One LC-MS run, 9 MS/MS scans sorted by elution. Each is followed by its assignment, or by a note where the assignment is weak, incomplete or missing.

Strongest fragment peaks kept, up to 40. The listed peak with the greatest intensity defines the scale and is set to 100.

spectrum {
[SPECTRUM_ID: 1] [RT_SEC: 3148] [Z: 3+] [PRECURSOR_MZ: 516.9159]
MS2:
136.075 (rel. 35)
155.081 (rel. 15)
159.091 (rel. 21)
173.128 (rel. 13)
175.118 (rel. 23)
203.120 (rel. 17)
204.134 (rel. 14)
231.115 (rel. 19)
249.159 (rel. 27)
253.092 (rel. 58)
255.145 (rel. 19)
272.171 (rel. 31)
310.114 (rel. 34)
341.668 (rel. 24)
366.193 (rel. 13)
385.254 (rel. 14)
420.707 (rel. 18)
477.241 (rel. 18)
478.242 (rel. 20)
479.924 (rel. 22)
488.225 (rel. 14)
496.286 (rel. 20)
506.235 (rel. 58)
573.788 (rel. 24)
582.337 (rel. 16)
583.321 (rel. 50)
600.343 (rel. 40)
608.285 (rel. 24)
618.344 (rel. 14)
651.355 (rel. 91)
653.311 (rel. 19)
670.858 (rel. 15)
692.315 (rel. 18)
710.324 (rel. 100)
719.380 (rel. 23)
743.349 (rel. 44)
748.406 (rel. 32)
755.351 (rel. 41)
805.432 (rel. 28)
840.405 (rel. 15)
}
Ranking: no confident match

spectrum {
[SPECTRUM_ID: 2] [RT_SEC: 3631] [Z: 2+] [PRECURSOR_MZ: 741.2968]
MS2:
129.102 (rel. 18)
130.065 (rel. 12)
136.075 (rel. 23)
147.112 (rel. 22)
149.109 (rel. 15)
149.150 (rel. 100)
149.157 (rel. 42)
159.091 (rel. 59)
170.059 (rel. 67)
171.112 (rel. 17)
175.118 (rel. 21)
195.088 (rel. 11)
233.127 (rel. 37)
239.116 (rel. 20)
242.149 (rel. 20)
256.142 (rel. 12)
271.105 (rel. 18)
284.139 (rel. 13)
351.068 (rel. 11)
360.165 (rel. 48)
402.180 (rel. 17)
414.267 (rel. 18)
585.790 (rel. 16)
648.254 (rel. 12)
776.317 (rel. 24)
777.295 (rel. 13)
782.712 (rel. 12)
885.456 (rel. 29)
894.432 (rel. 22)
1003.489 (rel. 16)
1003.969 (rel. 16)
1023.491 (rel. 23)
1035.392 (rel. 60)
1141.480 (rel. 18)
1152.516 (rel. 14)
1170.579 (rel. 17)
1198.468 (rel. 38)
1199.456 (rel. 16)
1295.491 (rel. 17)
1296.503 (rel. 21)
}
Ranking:
1. WPYGSDGC(cam)QAHGF | good, 90%
Chemical formula: C66H84N18O20S
Calculated monoisotopic mass: 1480.5830 Da
Precursor mass error: -2.7 ppm
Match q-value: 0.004
Source protein: RPE-retinal G protein-coupled receptor (RGR, P47804)
Location: 81-93
Cleavage: one end was not made by the enzyme
Ions assigned:
- y10, 1035.392
- Imm-W, 159.091
- y3, 360.165
- y11, 1198.468
- y7, 776.317
- Imm-Y, 136.075
- y12 isotope, 1296.503
- y12, 1295.491
- b2, 284.139
- y12^2+, 648.254
- a2, 256.142

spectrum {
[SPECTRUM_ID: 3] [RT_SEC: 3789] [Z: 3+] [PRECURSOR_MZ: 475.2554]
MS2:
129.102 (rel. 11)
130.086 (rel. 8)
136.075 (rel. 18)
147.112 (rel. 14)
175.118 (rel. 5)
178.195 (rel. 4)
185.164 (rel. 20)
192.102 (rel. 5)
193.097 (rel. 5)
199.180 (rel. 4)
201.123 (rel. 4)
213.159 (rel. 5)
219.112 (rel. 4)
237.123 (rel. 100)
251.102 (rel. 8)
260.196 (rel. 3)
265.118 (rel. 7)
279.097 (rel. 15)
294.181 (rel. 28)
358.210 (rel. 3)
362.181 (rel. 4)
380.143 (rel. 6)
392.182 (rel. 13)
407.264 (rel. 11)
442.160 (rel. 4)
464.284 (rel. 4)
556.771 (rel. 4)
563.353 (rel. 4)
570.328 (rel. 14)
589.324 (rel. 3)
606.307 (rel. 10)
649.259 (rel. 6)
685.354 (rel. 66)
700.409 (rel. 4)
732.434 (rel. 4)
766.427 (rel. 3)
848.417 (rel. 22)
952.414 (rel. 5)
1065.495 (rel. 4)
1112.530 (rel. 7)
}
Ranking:
1. VLVD(-h2o)GEEHVGFLK | fair, 65%
2. VLVDGE(-h2o)EHVGFLK | speculative, 10%
3. VLVDGEE(-h2o)HVGFLK | speculative, 10%
Source protein: Endoplasmic reticulum membrane protein complex subunit 7 (EMC7, Q9NPA0)
Location: 67-79
Ions assigned for the first candidate:
- a2, 185.164
- y1, 147.112
- y1-H2O, 129.102
- y3, 407.264
- y11^2+, 606.307
- y1-NH3, 130.086
- y10, 1112.530
- b2, 213.159
- y10^2+, 556.771
- y5, 563.353
- y6, 700.409
- y4, 464.284
- y2, 260.196

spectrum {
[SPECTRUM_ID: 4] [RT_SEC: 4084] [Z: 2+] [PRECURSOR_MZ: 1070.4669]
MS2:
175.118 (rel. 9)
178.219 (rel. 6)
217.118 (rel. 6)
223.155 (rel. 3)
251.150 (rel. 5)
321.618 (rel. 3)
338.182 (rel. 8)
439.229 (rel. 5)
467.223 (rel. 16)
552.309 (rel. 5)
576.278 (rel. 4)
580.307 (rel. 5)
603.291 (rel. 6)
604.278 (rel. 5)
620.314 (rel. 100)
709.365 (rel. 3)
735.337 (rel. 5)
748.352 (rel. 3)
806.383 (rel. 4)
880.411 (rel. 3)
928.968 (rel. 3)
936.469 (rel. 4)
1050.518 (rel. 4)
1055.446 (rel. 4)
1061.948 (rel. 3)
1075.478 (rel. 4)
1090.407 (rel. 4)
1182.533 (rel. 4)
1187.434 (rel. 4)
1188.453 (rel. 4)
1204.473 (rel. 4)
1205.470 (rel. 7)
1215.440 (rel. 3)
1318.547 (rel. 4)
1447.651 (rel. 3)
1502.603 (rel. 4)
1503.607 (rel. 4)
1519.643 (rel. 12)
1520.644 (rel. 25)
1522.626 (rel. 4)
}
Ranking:
1. SELHIENLNMEADPGQYR with an aluminium ion in place of three protons (+23.958 Da) (unlocalised) | good, 90%
Source protein: Basigin (BSG, P35613)
Location: 283-300
Ions assigned:
- y5, 620.314
- b13, 1520.644
- b4, 467.223
- y1, 175.118
- y2, 338.182
- y5-NH3, 603.291
- b5, 580.307
- y6, 735.337
- internal-LH, 251.150
- a4, 439.229
- a5, 552.309
- y9, 1090.407
- y7, 806.383
- y10-NH3, 1187.434
- b13-NH3, 1503.607
- b13-H2O, 1502.603
- b8, 936.469
- b9, 1050.518
- y10, 1204.473
- b6, 709.365
- precursor-NH3^2+, 1061.948
- internal-LH-CO, 223.155

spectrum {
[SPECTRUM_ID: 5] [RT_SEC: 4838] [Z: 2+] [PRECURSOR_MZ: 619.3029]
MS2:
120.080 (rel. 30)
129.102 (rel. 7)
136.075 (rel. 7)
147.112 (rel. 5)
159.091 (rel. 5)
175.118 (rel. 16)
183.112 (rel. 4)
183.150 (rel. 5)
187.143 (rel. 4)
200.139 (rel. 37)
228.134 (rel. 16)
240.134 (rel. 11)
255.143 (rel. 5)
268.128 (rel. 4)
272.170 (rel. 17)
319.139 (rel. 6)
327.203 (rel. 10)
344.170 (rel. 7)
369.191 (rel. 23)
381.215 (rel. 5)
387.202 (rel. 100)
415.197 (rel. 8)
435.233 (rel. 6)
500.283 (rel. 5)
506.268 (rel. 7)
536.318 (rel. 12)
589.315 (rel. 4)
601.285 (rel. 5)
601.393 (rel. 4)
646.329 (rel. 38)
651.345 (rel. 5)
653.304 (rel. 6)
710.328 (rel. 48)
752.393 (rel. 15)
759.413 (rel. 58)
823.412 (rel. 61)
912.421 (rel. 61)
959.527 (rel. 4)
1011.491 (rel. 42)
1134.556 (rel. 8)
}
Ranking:
1. FD(-h2o)GILGM(ox)AYPR | good, 85%
2. something unlisted | speculative, 15%
Chemical formula: C57H84N14O15S
Calculated monoisotopic mass: 1236.5961 Da
Precursor mass error: -3.9 ppm
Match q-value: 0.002
Source protein: Cathepsin D (CTSD, P07339)
Location: 195-205
Ions assigned:
- a4, 387.202
- y7, 823.412
- y7-CH4SO, 759.413
- y6, 710.328
- y6-CH4SO, 646.329
- Imm-F, 120.080
- y2, 272.170
- y1, 175.118
- b4, 415.197
- y4, 506.268
- Imm-Y, 136.075
- y3, 435.233
- y5, 653.304
- y2-NH3, 255.143
- internal-D(-h2o)GI, 268.128

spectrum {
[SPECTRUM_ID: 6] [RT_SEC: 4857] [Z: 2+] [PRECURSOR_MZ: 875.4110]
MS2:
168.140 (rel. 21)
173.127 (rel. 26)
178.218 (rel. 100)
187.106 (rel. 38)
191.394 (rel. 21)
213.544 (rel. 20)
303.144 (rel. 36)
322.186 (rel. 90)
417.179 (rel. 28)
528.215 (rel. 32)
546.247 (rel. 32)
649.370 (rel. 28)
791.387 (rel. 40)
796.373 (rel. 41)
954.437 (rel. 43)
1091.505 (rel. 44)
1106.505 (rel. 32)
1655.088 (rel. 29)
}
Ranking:
1. VTSEELHYFVQNHF | good, 90%
Chemical formula: C81H112N20O24
Calculated monoisotopic mass: 1748.8158 Da
Precursor mass error: -4.8 ppm
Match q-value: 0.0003
Source protein: Cytochrome b-c1 complex subunit 2, mitochondrial (UQCRC2, P22695)
Location: 200-213
Cleavage: one end was not made by the enzyme
Ions assigned:
- y8, 1091.505
- y7, 954.437
- b7, 796.373
- y6, 791.387
- y2, 303.144
- b9, 1106.505
- y4-NH3, 528.215
- b5, 546.247
- a2, 173.127

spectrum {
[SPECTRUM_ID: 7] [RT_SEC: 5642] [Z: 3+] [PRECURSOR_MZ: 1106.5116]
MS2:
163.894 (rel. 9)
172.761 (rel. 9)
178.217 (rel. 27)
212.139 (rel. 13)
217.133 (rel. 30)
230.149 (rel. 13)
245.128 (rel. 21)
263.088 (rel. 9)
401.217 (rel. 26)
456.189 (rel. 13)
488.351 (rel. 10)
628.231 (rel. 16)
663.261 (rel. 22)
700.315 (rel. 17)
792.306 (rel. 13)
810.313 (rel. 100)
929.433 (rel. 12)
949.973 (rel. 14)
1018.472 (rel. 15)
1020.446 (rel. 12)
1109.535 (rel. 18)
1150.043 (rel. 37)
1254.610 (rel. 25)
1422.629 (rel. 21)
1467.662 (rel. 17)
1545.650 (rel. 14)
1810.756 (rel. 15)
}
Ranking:
1. TKPFPWGDGN(deam)HTLFHNPHVNPLPTGYEDE | speculative, 35%
2. TKPFPWGDGNHTLFHN(deam)PHVNPLPTGYEDE | speculative, 35%
3. TKPFPWGDGNHTLFHNPHVN(deam)PLPTGYEDE | speculative, 15%
4. something unlisted | speculative, 15%
Source protein: Cytochrome c oxidase subunit 6A1, mitochondrial (COX6A1, P12074)
Location: 81-109
Ions assigned for the first candidate:
- y7, 810.313
- internal-PF-CO, 217.133
- b22^2+, 1254.610
- internal-PTGYED, 663.261
- internal-PF, 245.128
- y25^2+, 1422.629
- y13, 1467.662
- internal-PWGDGN(deam), 628.231
- b2, 230.149
- internal-PWGD, 456.189
- b2-H2O, 212.139
- y7-H2O, 792.306
- y9, 1020.446
- y2, 263.088

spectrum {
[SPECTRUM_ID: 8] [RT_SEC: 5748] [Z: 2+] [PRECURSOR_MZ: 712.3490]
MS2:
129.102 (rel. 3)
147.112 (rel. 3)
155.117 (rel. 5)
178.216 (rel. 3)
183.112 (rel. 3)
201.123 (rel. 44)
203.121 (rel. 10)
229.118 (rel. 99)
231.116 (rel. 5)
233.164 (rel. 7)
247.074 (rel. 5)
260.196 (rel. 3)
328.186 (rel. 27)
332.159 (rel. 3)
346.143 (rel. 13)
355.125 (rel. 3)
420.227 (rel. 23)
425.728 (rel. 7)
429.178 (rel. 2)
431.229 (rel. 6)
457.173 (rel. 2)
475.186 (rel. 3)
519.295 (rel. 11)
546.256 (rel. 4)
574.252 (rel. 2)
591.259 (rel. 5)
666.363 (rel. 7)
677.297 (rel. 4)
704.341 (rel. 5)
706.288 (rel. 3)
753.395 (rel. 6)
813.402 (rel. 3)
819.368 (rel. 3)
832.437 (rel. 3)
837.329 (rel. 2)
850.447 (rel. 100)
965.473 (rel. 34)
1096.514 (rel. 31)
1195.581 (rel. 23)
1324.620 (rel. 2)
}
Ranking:
1. VEVMDPSFVC(cam)LK | firm, 99%
Chemical formula: C63H102N14O19S2
Calculated monoisotopic mass: 1422.6887 Da
Precursor mass error: -3.7 ppm
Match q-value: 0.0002
Source protein: Prosaposin (PSAP, P07602)
Location: 467-478
Cleavage: one end was not made by the enzyme
Ions assigned:
- y7, 850.447
- b2, 229.118
- a2, 201.123
- y8, 965.473
- y9, 1096.514
- b3, 328.186
- y10, 1195.581
- y3, 420.227
- internal-VMD, 346.143
- y4, 519.295
- internal-VM-CO, 203.121
- y7^2+, 425.728
- y5, 666.363
- y6, 753.395
- internal-PSFV, 431.229
- internal-VM, 231.116
- internal-MD, 247.074
- internal-PSFVC(cam), 591.259
- internal-PSFVC(cam)L, 704.341
- a5, 546.256
- y1, 147.112
- internal-EVMD, 475.186
- internal-PSF, 332.159
- y7-H2O, 832.437
- y1-H2O, 129.102
- y2, 260.196
- b5, 574.252
- y11, 1324.620

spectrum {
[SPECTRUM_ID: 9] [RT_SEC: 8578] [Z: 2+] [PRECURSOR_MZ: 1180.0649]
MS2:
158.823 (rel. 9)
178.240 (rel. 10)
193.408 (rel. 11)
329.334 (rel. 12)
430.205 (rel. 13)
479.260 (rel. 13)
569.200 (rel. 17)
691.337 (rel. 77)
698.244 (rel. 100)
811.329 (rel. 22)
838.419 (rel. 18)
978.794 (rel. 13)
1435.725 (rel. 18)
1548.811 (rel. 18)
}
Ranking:
1. C(cam)PVDN(-nh3)EILLENQLFPDNFAK | speculative, 35%
2. something unlisted | fair, 65%
Ions assigned:
- b6, 698.244
- y6, 691.337
- b7, 811.329
- y12, 1435.725
- y7, 838.419
- y13, 1548.811
- b5, 569.200
- y4, 479.260

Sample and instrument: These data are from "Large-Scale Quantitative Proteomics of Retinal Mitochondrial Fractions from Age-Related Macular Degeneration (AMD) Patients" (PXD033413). Sample: Homo sapiens. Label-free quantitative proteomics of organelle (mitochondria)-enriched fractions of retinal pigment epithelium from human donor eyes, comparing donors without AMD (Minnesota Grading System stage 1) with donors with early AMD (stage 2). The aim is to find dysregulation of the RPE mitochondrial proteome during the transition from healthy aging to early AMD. The sample: material: retinal pigment epithelium, organelle-enriched fraction; clinical group: early AMD (Minnesota Grading System stage 2). Digest: trypsin. The instrument in this experiment was Orbitrap Fusion Lumos.